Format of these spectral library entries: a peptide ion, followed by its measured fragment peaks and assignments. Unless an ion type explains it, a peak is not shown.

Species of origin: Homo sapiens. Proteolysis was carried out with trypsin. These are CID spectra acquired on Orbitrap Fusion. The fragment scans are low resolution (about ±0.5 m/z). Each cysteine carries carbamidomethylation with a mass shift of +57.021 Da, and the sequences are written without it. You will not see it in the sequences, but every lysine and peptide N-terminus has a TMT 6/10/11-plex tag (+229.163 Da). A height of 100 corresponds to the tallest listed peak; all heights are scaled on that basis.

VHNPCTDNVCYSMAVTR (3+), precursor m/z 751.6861
276.19: 11% y2
375.23: 9% y3
446.37: 15% y4
466.33: 11% b2
577.32: 9% y5
580.34: 35% b3
581.41: 6% b3 M+1
584.46: 56% b8 2+
633.93: 100% b9 2+
664.37: 19% y6
665.34: 8% y6 M+1
699.93: 11% y12-H2O 2+
713.98: 32% b10 2+
795.56: 13% b11 2+
827.47: 31% y7
828.55: 15% y7 M+1
837.54: 28% y14 2+ or b5
895.63: 9% b13-H2O 2+
940.09: 14% b14 2+
987.47: 86% y8
988.45: 44% y8 M+1
1086.52: 10% y9
Probability: 0.99

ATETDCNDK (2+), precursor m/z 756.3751
273.24: 4% a1
301.21: 10% b1
359.22: 4% y1-NH3
376.29: 94% y1
377.37: 6% y1 M+1
402.23: 6% b2
473.40: 5% y2-H2O
503.29: 8% a3
531.34: 29% b3
588.26: 4% y3-NH3
605.36: 7% y3
632.39: 7% b4
765.43: 51% y4
766.41: 8% y4 M+1
880.39: 12% y5
907.45: 3% b6
981.48: 33% y6
982.49: 6% y6 M+1
1021.44: 5% b7
1092.45: 4% y7-H2O
1110.52: 14% y7
1118.51: 6% b8-H2O
1136.55: 100% b8
1137.50: 18% b8 M+1
1211.56: 24% y8
1212.57: 7% y8 M+1
Probability: 0.99

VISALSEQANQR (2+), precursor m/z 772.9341
301.29: 24% a1
329.27: 60% b1
442.38: 41% b2
488.28: 19% y4
529.39: 31% b3
582.36: 13% b4-H2O
600.49: 46% b4
616.31: 44% y5
685.49: 13% a5
713.53: 71% b5
714.66: 19% b5 M+1
745.52: 28% y6
763.96: 80% precursor-H2O 2+
800.62: 18% b6
832.37: 74% y7
833.38: 16% y7 M+1
911.55: 14% b7-H2O
929.57: 26% b7
945.47: 41% y8
1016.46: 34% y9
1057.62: 23% b8
1086.55: 21% y10-NH3
1103.55: 83% y10
1104.61: 22% y10 M+1
1128.63: 20% b9
1129.56: 12% b9 M+1
1216.62: 100% y11
1217.60: 19% y11 M+1
1242.75: 12% b10
Probability: 0.99